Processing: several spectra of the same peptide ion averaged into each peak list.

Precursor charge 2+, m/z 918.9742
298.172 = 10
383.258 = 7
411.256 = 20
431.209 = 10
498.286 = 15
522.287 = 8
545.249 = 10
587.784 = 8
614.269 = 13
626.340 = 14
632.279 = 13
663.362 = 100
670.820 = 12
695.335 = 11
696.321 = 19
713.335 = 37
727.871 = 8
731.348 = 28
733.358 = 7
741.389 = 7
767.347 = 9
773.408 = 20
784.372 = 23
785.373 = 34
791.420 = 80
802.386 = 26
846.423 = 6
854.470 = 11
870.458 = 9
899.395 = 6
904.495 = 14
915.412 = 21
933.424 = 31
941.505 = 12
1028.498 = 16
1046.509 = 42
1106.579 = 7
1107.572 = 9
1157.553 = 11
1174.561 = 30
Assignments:
* 298.17 = internal PSL
* 411.26 = internal PSLI
* 431.21 = b4
* 498.29 = internal PSLIS
* 545.25 = b5
* 614.27 = b6-H2O
* 632.28 = b6
* 663.36 = y6
* 713.34 = b7-H2O
* 731.35 = b7
* 773.41 = y7-H2O
* 784.37 = b8-H2O
* 791.42 = y7
* 802.39 = b8
* 904.50 = y8
* 915.41 = b9-H2O
* 933.42 = b9
* 1028.50 = b10-H2O
* 1046.51 = b10
* 1106.58 = y10
* 1107.57 = y10 13C
* 1174.56 = b11
Assignment: ESITNSVAMIQPSLISF (0.99)
Modifications: none; Formula: C81H133N19O27S; Share of listed intensity explained: 74%; Cleavages seen: 8 of 16; Order taken from the database: E1-T4, P12-F17

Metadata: Sample species: Zea mays. Fragmentation | CID.